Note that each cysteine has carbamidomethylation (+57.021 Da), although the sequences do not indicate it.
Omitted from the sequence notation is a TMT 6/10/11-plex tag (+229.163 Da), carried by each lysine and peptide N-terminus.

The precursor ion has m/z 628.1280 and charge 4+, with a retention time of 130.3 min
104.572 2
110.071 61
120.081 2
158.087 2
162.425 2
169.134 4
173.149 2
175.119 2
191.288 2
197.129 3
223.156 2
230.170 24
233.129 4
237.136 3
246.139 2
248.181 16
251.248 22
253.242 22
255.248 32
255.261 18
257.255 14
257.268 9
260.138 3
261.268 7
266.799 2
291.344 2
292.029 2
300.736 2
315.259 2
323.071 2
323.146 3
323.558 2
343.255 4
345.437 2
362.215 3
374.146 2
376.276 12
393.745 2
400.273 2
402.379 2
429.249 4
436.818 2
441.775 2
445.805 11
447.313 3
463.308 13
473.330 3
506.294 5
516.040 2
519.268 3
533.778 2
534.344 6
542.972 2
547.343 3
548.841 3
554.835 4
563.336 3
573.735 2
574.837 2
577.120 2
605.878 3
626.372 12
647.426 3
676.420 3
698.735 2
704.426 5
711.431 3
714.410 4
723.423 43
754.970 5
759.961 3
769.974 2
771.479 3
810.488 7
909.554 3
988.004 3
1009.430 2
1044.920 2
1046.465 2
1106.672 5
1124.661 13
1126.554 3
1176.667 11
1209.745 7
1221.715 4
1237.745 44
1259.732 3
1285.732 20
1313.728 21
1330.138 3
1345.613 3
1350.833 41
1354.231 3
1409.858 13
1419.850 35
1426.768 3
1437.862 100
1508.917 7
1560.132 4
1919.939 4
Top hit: TAVRPQEILLSVHIPYSK (confidence 99%)
Calculated mass: 2508.4834 Da | Error: -0.2 ppm | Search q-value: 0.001 | Source protein: Xanthine dehydrogenase/oxidase (A0A3Q2CXN6) | Taxon: Cyprinodon variegatus | Neutral mass: 2508.483 Da
Peak identities: 110.071 [immonium H], 230.170 [tag ion], 237.136 [int(VH)], 362.215 [y4^2], 376.276 [y1], 441.775 [b6^2], 463.308 [y2], 473.330 [a3], 506.294 [b7^2], 626.372 [y3], 723.423 [y4], 759.961 [b12-H2O^2], 1124.661 [b8], 1209.745 [a9], 1237.745 [b9], 1350.833 [b10], 1419.850 [b11-H2O], 1437.862 [b11]

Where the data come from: Material from Cyprinodon variegatus was analysed. Sample details: run type: fraction series; material: liver; sex: male; TMT mix: 5 ethinyl estradiol 100 ng/L pools and 5 solvent control (DMSO) pools; time: 7 days exposure. Digested with trypsin. Acquisition instrument: LTQ Orbitrap Elite.